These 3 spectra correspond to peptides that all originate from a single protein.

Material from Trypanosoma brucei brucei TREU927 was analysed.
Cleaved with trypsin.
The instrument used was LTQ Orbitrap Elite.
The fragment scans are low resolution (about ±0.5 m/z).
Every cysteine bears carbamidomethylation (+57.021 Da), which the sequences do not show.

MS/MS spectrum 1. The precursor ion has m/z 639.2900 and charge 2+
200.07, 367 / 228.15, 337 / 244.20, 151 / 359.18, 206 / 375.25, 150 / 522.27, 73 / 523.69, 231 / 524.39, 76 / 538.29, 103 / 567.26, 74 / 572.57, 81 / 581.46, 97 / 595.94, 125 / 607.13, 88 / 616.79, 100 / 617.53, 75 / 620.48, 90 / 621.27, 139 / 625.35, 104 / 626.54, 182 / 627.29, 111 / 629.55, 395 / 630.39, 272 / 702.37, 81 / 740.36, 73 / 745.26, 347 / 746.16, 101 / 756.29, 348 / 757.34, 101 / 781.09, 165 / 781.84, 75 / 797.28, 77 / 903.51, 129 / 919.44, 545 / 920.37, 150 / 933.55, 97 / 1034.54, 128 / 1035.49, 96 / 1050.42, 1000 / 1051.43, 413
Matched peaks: y2 244.20, y3 375.25, y4 538.29, y6 756.29, y7 919.44, y8 1050.42, b2 228.15, b3 359.18, b4 522.27, b6 740.36, b7 903.51, b8 1034.54, a2 200.07, y6 iso1 757.34, y7 iso1 920.37, b8 iso1 1035.49, y8 iso1 1051.43
Match: NIMYSMYMPK (very high)

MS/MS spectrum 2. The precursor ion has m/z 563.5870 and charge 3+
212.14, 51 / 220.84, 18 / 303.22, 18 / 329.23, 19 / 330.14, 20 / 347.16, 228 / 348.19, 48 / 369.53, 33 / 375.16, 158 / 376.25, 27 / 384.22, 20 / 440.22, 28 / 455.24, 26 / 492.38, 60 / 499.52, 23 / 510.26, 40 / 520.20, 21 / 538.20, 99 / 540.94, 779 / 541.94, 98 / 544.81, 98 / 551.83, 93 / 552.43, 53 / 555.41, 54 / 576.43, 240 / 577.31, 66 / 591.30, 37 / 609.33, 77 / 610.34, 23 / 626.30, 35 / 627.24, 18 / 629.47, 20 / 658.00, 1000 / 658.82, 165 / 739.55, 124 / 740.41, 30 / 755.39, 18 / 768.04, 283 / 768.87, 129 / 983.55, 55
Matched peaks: y2 303.22, y3 440.22, y5 626.30, y6 755.39, y8 983.55, y8 2+ 492.38, y9 2+ 540.94, y10 2+ 576.43, y11 2+ 658.00, y12 2+ 739.55, y13 2+ 768.04, y14 3+ 544.81, b3 212.14, b4 375.16, b5 538.20, b5-H2O 520.20, b6-H2O 591.30, b11-H2O 2+ 551.83, a4 347.16, a5 510.26, b4 iso1 376.25, y5 iso1 627.24
Match: GPGYYAPPMEGEHQR (very high)

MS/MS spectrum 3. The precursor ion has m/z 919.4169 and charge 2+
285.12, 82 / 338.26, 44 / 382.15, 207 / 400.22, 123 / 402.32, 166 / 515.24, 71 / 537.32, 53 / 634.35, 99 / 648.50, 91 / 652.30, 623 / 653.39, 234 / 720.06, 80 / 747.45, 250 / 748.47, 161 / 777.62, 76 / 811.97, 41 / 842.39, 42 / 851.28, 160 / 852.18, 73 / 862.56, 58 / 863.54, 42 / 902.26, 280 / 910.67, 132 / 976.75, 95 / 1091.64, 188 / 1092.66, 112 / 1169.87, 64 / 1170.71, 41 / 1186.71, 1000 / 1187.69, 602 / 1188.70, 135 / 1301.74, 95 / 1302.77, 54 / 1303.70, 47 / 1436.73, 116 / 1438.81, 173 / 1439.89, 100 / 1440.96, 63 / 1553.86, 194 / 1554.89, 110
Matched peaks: y3 402.32, y5 648.50, y6 747.45, y7 862.56, y10 1186.71, y11 1301.74, y12 1438.81, y12 2+ 720.06, y13 1553.86, y13 2+ 777.62, y14 2+ 851.28, b2 285.12, b3 400.22, b4 537.32, b5 652.30, b9 1091.64, b12 1436.73, b3-H2O 382.15, b5-H2O 634.35, prec-H2O 2+ 910.67, b5 iso1 653.39, b9 iso1 1092.66, y10 iso1 1187.69, y11 iso1 1302.77, y12 iso1 1439.89, y13 iso1 1554.89
Match: HFDHDPNLDVMDLNR (very high)

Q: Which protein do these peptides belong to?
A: Uncharacterized protein (Tb11.02.3180, Q385L8).

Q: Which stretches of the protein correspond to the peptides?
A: NIMYSMYMPK (85-94), HFDHDPNLDVMDLNR (273-287), GPGYYAPPMEGEHQR (720-734).

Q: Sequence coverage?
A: They cover 40 of 812 residues (5%).